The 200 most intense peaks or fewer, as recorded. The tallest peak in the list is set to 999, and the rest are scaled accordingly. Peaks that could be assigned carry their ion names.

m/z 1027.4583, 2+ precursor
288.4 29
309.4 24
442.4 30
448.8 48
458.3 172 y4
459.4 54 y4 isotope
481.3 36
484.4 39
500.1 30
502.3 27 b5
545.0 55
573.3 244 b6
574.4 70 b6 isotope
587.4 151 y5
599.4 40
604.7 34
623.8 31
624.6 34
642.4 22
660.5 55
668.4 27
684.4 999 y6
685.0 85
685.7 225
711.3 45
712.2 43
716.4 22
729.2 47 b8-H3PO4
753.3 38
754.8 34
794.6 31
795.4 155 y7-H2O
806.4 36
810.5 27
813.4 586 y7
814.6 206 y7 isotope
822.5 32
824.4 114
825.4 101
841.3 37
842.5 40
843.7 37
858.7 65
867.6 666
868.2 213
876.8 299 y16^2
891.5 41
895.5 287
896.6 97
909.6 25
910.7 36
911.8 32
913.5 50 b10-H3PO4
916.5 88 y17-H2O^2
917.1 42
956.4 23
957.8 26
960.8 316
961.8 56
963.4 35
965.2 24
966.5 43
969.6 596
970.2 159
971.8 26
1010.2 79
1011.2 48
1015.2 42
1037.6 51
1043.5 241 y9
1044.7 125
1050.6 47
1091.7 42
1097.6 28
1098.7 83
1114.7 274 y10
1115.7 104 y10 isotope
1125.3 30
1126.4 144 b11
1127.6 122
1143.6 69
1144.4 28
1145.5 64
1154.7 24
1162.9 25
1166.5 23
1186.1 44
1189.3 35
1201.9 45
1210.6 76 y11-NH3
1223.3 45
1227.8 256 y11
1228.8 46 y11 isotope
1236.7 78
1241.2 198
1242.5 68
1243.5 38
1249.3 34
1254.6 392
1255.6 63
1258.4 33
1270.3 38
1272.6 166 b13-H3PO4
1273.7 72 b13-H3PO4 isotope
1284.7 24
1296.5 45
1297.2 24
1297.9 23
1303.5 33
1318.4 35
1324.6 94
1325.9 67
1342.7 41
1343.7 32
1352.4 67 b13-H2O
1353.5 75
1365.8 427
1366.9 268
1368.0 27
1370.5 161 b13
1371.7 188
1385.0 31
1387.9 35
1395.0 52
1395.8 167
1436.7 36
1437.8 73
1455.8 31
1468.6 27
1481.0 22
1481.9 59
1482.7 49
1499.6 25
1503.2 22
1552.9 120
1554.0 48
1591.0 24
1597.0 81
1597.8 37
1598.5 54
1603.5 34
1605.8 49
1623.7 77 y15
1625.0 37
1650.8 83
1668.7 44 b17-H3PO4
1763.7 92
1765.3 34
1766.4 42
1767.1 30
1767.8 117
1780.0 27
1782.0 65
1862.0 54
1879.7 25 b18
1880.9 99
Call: GFPEAASS(+79.97)LADDEPEGLLR, probability 95%; or GFPEAAS(+79.97)SLADDEPEGLLR, probability 5%
Monoisotopic mass: 2052.9041 Da; Matched intensity: 34%; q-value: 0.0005; Order not shown by the fragments: G1-P3, S7-S8, G16-L18

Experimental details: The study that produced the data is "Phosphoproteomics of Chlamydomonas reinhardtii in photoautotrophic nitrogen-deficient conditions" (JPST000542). Recorded for this sample: organism: Chlamydomonas reinhardtii; material: cells; genotype: tar1-1 mutant; medium: photoautotrophic, nitrogen-deficient, air with 5% CO2. The proteins had been digested by trypsin. The instrument was LTQ Orbitrap. Fragments were measured at unit resolution, so match them within 0.5 m/z.